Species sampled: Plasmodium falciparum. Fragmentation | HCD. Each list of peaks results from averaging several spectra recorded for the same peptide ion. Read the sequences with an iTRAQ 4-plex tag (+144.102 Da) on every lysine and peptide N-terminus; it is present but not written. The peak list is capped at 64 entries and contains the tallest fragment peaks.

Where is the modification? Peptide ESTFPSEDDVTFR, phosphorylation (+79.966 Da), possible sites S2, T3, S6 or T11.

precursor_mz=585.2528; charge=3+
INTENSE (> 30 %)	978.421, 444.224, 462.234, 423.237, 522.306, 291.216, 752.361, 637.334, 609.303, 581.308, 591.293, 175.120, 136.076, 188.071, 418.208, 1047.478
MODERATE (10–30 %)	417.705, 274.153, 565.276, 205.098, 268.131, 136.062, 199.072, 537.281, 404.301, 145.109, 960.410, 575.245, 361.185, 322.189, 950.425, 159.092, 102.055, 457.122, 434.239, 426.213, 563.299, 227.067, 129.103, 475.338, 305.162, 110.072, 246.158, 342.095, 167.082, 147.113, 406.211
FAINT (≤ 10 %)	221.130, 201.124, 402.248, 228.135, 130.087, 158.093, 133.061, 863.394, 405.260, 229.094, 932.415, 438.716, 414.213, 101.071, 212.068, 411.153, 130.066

The fragment evidence, b3 at 462.234 and b4 at 609.303, agrees with S6 but not with T3. S6, not S2, is consistent with b2 at 361.185, b3 at 462.234 and b4 at 609.303. The fragment evidence, y3 at 423.237, y4 at 522.306 and y6 at 752.361, agrees with S6 but not with T11. site: S6 | peptide: ESTFPS[Phospho]EDDVTFR.

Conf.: very high
Interpreted peaks: 102.06 E immonium | 145.11 whole tag | 158.09 y1-NH3 | 175.12 y1 | 201.12 internal-VT | 246.16 a1 | 274.15 b1 | 305.16 y2-NH3 | 322.19 y2 | 361.19 b2 | 406.21 y3-NH3 | 423.24 y3 | 434.24 a3 | 444.22 b3-H2O | 462.23 b3 | 522.31 y4 | 581.31 a4 | 591.29 b4-H2O | 609.30 b4 | 637.33 y5 | 752.36 y6 | 863.39 y7-H2O | 950.43 y8-H3PO4 | 1047.48 y9-H3PO4